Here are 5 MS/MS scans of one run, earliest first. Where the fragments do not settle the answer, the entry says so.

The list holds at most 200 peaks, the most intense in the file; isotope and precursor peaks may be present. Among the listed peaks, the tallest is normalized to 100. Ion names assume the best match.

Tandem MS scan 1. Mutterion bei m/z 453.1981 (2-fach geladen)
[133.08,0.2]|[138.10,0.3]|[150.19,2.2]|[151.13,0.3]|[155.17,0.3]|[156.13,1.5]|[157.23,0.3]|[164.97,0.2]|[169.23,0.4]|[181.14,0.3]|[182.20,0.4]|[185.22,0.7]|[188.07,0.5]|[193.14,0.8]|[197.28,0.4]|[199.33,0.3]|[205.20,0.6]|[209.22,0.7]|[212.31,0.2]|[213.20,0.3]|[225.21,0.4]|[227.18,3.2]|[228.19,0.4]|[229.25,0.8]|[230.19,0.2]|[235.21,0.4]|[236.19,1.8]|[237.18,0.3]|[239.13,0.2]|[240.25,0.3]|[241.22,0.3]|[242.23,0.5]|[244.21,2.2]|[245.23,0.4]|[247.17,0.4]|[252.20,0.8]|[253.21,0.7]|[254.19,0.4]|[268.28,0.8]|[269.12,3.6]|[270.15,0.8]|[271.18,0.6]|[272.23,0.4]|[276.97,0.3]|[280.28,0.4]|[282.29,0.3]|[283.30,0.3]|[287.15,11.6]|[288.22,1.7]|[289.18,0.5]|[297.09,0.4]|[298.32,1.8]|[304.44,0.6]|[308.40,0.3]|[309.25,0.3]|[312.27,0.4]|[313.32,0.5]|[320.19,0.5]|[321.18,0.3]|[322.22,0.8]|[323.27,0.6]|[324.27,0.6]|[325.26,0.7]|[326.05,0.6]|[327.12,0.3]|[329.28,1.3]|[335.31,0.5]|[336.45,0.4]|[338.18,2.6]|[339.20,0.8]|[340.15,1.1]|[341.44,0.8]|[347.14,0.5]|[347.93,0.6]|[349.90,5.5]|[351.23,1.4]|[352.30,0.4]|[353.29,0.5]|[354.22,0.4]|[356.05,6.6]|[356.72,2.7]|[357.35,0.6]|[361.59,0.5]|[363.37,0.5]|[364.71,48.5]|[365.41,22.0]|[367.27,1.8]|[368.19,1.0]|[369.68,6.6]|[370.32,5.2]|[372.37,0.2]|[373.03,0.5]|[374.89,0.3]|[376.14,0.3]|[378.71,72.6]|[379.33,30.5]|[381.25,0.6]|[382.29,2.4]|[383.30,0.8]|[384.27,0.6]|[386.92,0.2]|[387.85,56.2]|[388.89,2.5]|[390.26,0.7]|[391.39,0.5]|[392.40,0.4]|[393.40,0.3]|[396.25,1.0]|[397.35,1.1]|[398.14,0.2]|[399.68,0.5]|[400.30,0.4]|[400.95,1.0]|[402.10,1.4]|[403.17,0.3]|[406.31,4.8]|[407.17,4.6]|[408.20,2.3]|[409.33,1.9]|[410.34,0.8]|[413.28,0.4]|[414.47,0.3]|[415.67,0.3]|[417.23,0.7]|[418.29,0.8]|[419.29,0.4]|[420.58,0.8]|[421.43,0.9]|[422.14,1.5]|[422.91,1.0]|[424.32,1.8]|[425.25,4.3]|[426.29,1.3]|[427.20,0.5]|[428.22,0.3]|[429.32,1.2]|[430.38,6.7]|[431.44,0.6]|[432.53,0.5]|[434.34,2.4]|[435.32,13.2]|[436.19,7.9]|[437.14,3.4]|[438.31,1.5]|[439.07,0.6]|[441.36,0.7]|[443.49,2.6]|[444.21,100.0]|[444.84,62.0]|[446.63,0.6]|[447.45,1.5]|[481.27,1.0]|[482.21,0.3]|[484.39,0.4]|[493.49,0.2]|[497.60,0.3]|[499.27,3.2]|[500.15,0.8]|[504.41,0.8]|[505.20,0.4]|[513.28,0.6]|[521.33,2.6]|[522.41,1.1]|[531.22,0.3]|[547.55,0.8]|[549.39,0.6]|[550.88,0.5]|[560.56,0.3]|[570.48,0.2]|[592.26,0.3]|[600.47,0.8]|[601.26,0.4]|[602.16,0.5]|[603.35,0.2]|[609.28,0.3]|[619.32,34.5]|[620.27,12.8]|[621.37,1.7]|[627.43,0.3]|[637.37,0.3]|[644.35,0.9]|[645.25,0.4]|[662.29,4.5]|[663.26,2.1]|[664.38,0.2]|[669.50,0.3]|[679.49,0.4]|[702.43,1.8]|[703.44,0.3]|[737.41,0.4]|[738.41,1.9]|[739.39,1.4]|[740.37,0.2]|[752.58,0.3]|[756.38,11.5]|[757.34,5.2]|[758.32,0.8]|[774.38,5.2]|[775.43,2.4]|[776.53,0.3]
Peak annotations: 444.21: precursor-H2O^2+ | 378.71: b6^2+ | 619.32: b5 | 379.33: a3 | 620.27: b5 iso1 | 287.15: y2 | 756.38: b6 | 757.34: b6 iso1 | 662.29: y5 | 269.12: y2-H2O | 227.18: b2-NH3 | 499.27: y4 | 244.21: b2 | 150.19: y1 | 663.26: y5 iso1 | 500.15: y4 iso1
Peptide matches:
1. SRYPDHM 0.99
Theoretical neutral mass: 904.3861 Da
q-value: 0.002
Measured neutral mass: 904.382 Da

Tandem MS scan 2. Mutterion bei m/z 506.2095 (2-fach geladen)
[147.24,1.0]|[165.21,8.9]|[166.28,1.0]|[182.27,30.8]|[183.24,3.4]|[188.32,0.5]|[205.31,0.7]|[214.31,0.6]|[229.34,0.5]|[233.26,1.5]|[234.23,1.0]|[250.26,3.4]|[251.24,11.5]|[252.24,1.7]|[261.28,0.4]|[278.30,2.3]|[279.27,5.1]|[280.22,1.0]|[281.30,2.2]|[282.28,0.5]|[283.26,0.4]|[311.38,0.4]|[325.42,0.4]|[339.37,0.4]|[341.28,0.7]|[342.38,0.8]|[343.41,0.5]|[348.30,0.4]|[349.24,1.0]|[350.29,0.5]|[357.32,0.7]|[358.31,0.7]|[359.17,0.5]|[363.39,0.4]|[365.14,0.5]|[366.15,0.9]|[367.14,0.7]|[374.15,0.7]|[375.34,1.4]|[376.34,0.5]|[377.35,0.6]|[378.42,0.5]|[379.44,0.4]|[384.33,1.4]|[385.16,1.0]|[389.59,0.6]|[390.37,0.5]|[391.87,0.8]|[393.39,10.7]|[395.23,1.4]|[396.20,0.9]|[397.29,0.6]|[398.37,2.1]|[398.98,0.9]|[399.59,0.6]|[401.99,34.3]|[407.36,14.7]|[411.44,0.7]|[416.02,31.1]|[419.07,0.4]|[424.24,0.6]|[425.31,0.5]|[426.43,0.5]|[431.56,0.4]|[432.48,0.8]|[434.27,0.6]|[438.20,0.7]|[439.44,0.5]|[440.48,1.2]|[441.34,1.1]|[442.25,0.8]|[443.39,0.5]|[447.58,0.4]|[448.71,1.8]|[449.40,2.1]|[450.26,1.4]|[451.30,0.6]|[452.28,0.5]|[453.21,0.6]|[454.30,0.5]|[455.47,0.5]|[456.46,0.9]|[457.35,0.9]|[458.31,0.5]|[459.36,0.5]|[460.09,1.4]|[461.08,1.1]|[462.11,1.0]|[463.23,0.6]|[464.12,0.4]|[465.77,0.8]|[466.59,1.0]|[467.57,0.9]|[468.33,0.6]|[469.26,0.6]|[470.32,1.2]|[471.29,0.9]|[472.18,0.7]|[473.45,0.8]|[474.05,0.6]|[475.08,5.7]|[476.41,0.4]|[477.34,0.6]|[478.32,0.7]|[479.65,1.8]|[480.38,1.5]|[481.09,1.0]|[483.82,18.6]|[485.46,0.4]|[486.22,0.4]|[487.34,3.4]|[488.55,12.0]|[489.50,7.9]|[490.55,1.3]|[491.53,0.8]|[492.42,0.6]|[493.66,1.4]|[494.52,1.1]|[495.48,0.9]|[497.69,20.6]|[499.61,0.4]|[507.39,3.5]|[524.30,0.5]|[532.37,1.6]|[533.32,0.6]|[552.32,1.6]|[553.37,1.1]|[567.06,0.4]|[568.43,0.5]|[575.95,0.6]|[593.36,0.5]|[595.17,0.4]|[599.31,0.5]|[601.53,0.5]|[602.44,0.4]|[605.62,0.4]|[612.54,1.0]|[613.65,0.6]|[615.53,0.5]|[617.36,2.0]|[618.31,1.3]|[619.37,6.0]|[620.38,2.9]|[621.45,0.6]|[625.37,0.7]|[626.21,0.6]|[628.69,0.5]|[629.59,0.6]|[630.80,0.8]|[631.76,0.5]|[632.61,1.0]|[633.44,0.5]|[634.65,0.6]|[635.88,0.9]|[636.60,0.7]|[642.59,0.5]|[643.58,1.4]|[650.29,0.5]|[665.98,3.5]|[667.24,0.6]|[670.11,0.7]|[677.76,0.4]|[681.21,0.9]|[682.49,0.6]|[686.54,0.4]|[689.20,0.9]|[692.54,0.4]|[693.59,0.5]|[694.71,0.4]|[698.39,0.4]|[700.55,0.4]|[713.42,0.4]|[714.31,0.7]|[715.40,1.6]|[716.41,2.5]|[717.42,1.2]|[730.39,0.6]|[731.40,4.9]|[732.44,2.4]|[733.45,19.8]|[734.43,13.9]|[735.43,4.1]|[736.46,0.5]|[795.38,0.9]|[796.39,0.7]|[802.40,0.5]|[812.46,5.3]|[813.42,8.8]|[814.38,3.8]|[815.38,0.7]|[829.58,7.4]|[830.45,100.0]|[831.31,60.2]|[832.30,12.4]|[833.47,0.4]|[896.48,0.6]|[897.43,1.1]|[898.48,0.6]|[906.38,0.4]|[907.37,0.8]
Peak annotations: 830.45: b7 | 831.31: b7 iso1 | 416.02: b7^2+ | 182.27: y1 | 733.45: y6 | 251.24: a2 | 393.39: b3 | 165.21: y1-NH3 | 813.42: b7-NH3 | 619.37: y5 | 812.46: b7-H2O | 279.27: b2 | 731.40: b6 | 814.38: b7-NH3 iso1 | 620.38: y5 iso1 | 716.41: y6-NH3 | 732.44: b6 iso1 | 281.30: y2 | 717.42: y6-NH3 iso1
Peptide matches:
1. N(deam)YNSHNVY 0.85
2. NYN(deam)SHNVY 0.15
Theoretical neutral mass: 1010.4094 Da
Measured neutral mass: 1010.404 Da

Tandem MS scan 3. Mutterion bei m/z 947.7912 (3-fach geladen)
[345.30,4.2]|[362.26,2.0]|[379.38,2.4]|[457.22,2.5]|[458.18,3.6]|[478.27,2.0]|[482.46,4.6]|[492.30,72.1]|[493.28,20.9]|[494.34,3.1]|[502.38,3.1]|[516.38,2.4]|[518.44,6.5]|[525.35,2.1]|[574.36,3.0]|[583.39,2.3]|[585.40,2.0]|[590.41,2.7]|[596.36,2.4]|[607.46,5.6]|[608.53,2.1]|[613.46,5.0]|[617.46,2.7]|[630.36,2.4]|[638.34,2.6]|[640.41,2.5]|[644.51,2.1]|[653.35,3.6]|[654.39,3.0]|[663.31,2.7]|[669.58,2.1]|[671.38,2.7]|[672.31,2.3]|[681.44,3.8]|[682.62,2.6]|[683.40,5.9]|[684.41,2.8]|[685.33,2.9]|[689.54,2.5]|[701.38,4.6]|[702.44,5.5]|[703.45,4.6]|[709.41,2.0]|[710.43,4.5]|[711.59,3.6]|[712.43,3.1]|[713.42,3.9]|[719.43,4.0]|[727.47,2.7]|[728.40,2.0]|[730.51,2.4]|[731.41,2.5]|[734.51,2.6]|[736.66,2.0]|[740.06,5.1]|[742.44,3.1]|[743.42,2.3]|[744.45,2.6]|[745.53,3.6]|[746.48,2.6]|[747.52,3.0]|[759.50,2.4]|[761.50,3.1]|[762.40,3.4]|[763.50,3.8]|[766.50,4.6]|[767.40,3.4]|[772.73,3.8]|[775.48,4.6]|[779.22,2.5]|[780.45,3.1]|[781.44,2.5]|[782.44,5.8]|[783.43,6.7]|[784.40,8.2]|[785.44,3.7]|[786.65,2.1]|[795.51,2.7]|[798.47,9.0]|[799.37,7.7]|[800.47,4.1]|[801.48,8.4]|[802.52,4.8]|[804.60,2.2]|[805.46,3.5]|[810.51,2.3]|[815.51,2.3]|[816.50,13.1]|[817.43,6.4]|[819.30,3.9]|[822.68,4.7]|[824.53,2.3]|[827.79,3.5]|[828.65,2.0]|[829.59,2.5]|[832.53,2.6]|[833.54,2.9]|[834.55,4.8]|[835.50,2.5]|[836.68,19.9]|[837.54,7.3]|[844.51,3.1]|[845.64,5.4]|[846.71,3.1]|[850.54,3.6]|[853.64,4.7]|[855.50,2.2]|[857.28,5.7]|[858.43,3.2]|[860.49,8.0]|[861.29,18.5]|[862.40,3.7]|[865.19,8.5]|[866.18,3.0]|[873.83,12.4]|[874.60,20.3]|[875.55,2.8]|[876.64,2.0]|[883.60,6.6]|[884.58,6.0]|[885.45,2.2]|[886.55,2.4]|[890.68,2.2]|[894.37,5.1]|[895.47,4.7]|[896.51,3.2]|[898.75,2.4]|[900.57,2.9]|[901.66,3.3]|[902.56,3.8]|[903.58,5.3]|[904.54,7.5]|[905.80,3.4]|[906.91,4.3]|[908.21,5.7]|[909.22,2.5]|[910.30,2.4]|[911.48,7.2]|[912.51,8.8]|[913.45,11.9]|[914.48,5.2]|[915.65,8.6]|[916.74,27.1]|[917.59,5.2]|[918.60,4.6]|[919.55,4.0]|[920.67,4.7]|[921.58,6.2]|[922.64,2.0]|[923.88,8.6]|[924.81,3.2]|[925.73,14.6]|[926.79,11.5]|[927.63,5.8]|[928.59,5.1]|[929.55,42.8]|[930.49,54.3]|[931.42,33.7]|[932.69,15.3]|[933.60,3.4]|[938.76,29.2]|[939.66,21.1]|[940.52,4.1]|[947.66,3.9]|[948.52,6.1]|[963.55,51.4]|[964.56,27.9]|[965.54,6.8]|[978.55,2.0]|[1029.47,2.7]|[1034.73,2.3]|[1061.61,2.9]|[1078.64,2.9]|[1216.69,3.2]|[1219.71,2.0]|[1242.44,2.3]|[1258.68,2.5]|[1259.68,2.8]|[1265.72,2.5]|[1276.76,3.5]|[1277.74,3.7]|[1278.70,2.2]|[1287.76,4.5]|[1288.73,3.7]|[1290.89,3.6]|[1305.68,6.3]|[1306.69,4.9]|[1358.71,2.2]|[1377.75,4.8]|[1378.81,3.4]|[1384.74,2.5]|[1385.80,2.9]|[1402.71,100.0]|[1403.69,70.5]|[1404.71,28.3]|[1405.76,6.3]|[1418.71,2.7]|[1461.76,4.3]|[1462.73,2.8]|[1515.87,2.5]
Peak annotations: nothing assigned
Peptide matches: not identified
Measured neutral mass: 2840.352 Da

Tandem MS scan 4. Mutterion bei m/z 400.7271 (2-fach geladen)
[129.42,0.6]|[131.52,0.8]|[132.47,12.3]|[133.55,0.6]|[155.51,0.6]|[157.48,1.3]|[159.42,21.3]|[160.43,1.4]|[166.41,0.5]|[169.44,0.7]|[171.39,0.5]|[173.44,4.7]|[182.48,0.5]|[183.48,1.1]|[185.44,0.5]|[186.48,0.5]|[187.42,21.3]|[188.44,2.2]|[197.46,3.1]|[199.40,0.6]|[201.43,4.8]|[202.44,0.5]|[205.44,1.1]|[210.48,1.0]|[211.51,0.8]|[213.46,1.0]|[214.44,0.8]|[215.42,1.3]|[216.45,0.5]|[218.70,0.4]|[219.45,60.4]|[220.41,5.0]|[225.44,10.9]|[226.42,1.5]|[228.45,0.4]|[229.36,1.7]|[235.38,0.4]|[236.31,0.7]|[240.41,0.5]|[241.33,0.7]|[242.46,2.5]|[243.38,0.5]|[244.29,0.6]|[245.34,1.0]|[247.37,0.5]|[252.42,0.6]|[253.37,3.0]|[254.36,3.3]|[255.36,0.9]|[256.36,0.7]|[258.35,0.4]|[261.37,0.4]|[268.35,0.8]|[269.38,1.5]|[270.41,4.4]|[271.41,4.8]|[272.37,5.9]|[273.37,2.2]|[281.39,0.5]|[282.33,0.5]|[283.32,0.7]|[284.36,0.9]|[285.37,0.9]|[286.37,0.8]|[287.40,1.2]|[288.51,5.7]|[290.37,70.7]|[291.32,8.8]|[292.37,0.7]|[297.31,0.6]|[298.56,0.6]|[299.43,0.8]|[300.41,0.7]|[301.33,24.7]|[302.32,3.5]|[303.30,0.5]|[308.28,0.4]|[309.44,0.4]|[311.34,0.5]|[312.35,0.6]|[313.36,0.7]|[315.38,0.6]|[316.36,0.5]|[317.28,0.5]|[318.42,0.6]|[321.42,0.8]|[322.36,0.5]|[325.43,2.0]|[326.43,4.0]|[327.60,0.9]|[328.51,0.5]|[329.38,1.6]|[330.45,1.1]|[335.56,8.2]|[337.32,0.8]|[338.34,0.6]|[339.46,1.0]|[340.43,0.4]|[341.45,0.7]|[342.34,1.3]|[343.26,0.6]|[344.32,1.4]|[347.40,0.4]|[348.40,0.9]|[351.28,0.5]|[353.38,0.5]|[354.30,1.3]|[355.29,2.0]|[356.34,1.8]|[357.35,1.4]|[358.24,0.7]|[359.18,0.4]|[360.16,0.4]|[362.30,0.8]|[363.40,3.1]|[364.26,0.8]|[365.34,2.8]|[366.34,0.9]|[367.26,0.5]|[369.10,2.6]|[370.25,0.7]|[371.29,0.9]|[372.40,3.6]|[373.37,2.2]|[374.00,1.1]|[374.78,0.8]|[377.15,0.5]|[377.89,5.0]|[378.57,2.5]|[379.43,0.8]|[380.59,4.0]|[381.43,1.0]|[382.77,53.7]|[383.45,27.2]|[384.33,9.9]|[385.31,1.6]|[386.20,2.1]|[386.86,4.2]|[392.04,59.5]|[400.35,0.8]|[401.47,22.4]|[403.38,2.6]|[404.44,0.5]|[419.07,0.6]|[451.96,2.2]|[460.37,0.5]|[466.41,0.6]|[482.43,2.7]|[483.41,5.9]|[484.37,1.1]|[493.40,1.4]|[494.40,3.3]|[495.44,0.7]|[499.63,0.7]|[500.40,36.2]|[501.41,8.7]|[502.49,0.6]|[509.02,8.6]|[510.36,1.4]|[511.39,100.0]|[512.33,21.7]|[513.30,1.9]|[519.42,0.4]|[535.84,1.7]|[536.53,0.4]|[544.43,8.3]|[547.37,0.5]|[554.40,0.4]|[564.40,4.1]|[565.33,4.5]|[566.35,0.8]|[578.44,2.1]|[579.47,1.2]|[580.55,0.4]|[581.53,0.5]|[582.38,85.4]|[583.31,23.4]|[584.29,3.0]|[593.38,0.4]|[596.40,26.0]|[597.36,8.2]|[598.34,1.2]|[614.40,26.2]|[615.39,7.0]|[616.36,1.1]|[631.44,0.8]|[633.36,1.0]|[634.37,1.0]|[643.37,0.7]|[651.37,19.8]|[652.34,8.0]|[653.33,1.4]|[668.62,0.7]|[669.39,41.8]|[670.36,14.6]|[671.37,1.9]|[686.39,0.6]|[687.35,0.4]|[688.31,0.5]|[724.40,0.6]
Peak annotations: 511.39: b5 | 582.38: b6 | 290.37: y3 | 219.45: y2 | 392.04: precursor-H2O^2+ | 669.39: b7 | 500.40: y5 | 614.40: y6 | 596.40: y6-H2O | 301.33: b3 | 583.31: b6 iso1 | 512.33: b5 iso1 | 159.42: a2 | 187.42: b2 | 651.37: b7-H2O | 670.36: b7 iso1 | 132.47: y1 | 501.41: y5 iso1 | 597.36: y6-H2O iso1 | 615.39: y6 iso1 | 272.37: y3-H2O | 565.33: b6-NH3 | 564.40: b6-H2O | 494.40: b5-NH3 | 482.43: y5-H2O | 403.38: y4 | 566.35: b6-NH3 iso1 | 495.44: b5-NH3 iso1 | 404.44: y4 iso1
Peptide matches:
1. SVNPIASL 0.99
Theoretical neutral mass: 799.4440 Da
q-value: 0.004
Measured neutral mass: 799.440 Da

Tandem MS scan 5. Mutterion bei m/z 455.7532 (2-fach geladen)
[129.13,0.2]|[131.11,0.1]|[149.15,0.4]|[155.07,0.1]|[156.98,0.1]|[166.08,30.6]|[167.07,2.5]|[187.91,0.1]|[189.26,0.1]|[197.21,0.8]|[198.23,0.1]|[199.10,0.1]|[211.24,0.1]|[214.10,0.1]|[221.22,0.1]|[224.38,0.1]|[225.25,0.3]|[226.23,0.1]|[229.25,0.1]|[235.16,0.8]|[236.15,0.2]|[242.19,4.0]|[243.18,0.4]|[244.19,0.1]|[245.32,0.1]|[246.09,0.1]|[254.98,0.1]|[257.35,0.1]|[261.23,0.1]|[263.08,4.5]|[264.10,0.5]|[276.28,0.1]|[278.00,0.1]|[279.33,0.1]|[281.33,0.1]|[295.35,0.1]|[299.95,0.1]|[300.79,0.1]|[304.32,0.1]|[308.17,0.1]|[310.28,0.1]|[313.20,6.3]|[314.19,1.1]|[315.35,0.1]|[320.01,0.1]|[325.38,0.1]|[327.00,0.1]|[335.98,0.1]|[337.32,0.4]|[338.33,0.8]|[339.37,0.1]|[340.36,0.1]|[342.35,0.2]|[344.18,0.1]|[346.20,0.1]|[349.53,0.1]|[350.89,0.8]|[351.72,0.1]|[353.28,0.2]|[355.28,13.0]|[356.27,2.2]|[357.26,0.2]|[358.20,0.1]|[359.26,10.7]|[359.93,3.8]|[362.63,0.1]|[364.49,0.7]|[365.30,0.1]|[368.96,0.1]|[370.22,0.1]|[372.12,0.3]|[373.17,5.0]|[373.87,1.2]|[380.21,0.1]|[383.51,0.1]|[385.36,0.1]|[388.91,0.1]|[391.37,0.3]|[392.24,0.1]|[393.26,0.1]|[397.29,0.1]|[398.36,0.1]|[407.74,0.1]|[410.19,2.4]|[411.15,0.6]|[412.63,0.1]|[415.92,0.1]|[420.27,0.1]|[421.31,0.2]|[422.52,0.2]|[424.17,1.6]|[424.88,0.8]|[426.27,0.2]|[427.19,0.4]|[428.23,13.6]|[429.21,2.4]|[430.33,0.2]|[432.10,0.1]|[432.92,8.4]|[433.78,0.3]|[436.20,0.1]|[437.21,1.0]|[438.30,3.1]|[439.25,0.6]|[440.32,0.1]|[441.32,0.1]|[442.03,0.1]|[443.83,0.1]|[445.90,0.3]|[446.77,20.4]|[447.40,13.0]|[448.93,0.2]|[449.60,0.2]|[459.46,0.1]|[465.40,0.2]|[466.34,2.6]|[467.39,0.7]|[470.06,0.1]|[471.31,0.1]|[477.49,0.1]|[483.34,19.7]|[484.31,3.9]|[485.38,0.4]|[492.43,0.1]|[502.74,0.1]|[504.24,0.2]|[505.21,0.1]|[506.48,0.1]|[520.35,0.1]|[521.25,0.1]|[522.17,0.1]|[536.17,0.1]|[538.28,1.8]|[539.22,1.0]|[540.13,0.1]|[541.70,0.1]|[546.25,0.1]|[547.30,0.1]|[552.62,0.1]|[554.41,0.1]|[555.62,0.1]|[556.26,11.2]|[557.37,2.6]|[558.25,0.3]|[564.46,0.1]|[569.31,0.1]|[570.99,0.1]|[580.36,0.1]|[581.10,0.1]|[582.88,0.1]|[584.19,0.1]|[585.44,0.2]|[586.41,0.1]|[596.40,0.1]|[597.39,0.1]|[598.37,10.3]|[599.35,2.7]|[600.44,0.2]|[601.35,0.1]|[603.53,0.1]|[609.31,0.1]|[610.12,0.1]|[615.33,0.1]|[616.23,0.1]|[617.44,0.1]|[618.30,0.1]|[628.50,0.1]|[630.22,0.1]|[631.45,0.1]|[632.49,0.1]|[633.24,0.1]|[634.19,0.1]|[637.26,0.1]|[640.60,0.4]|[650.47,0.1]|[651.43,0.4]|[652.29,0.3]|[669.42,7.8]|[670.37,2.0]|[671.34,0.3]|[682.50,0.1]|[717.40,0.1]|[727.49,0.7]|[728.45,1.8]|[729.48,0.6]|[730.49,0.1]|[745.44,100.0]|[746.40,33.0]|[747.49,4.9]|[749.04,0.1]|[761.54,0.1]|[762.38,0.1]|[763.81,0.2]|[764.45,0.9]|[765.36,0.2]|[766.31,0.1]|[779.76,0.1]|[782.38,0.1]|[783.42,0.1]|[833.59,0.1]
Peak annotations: 745.44: b6 | 746.40: b6 iso1 | 166.08: y1 | 446.77: precursor-H2O^2+ | 483.34: b4 | 428.23: y3 | 355.28: b3 | 556.26: y4 | 598.37: b5 | 669.42: y5 | 313.20: y2 | 242.19: b2 | 484.31: b4 iso1 | 599.35: b5 iso1 | 466.34: b4-NH3 | 557.37: y4 iso1 | 429.21: y3 iso1 | 410.19: y3-H2O | 356.27: b3 iso1 | 670.37: y5 iso1 | 467.39: b4-NH3 iso1 | 411.15: y3-H2O iso1
Peptide matches:
1. KLLQDFF 0.90
Theoretical neutral mass: 909.4960 Da
Measured neutral mass: 909.492 Da

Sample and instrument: Species sampled: Homo sapiens. Conditions of this sample: strain: MCF-10A; material: cells, GFP-CELF1 immunoprecipitate gel band; genotype: overexpression of GFP-tagged wild-type CELF1; extract: chymotrypsin digest. The sample was digested using chymotrypsin. Instrument: Orbitrap Fusion Lumos, CID. Fragments were measured at unit resolution, so match them within 0.5 m/z.